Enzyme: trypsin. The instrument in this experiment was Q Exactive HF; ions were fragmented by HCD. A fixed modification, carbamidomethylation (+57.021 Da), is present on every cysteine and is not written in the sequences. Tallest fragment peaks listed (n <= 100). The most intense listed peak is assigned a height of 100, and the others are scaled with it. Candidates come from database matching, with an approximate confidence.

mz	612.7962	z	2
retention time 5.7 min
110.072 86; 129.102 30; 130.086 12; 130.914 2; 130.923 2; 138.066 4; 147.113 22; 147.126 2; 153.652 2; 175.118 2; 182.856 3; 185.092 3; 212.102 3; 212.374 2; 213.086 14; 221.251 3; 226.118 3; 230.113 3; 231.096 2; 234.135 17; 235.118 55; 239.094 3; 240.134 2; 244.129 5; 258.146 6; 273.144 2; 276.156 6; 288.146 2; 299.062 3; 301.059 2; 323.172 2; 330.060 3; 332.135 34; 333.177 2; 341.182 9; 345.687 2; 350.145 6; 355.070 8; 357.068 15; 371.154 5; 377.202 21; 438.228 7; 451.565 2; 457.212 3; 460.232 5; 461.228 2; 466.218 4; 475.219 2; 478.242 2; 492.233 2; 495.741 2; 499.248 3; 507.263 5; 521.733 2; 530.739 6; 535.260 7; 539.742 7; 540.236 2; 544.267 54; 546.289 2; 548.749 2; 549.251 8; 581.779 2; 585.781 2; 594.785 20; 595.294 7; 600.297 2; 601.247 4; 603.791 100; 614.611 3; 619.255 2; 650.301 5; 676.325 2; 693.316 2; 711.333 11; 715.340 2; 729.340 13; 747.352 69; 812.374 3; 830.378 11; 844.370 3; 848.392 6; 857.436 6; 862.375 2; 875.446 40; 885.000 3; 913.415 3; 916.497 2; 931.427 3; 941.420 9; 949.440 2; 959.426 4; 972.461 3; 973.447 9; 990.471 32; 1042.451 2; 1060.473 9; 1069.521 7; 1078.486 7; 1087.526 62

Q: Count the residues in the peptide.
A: Peptide length = 11 residues.

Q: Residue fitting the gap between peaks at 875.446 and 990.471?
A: The gap equals 115.025 and corresponds to aspartate (D), which has a residue mass of 115.027.

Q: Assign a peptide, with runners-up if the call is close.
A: HPDKPTGDTEK
Confidence: 99%
Other possibilities: -

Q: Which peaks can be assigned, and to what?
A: precursor-H2O++ = 603.791 | immonium H = 110.072 | y7 = 747.352 | y10 = 1087.526 | b2 = 235.118 | y10++ = 544.267 | y8 = 875.446 | b3-H2O = 332.135 | y9 = 990.471 | y1-H2O = 129.102 | y1 = 147.113 | y3 = 377.202 | internal PD = 213.086 | y7-H2O = 729.340 | y1-NH3 = 130.086 | b8-H2O = 830.378 | y9-NH3 = 973.447 | internal PDK = 341.182 | b10-H2O = 1060.473 | y5 = 549.251 | y10-H2O = 1069.521 | y8++ = 438.228 | b10 = 1078.486 | y10-H2O++ = 535.260 | b10++ = 539.742 | y2-H2O = 258.146 | y8-H2O = 857.436 | b10-H2O++ = 530.739 | y2 = 276.156 | b3 = 350.145 | b8 = 848.392 | internal PTGD = 371.154 | b4-H2O = 460.232 | internal DK = 244.129 | y6 = 650.301 | internal PTGDTE = 601.247 | b9-H2O++ = 466.218 | internal PD-CO = 185.092 | y9-H2O = 972.461 | b9-H2O = 931.427 | b4 = 478.242 | y4 = 492.233 | b9 = 949.440 | internal TE = 231.096 | b9++ = 475.219 | y9++ = 495.741